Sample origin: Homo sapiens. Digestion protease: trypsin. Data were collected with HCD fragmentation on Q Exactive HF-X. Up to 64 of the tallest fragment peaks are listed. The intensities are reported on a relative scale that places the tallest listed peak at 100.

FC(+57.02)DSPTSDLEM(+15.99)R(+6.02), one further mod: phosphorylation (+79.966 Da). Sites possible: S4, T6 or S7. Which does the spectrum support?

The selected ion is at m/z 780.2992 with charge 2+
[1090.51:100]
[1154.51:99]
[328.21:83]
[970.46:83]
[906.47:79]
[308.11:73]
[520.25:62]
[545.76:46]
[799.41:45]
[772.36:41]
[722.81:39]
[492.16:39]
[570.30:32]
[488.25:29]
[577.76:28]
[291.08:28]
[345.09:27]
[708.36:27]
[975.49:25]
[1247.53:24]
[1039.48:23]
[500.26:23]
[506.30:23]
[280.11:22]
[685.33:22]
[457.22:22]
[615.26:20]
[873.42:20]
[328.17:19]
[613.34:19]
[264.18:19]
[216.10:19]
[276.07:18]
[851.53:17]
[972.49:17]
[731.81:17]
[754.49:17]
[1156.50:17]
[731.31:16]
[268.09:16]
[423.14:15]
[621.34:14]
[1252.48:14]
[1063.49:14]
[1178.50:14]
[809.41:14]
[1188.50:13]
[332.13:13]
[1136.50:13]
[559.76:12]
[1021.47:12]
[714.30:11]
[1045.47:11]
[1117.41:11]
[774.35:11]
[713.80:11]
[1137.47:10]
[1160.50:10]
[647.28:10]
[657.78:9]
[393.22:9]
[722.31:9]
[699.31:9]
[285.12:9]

Take y(7) at 873.42 and y(8) at 970.46: this evidence fits S4 and not T6. Ion(s) y(6) at 772.36, y(7) at 873.42 and y(8) at 970.46: match for S4, no match for S7. S4 carries the modification: FC(+57.02)DS(+79.97)PTSDLEM(+15.99)R(+6.02).

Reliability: 99%
Marked peaks:
1154.51	y(10)-H3PO4
970.46	y(8)
906.47	y(8)-CH4SO
308.11	b(2)
520.25	y(9)-H3PO4^2
772.36	y(6)
492.16	b(4)-H3PO4
570.30	y(4)
577.76	y(10)-H3PO4^2
708.36	y(6)-CH4SO
1039.48	y(9)-H3PO4
506.30	y(4)-CH4SO
280.11	a(2)
685.33	y(5)
457.22	y(3)
873.42	y(7)
328.17	y(2)
264.18	y(2)-CH4SO
731.81	precursor-H3PO4^2 isotope
731.31	precursor-H3PO4^2
423.14	b(3)
1252.48	y(10)
809.41	y(7)-CH4SO
1188.50	y(10)-CH4SO
657.78	y(11)-H3PO4^2
393.22	y(3)-CH4SO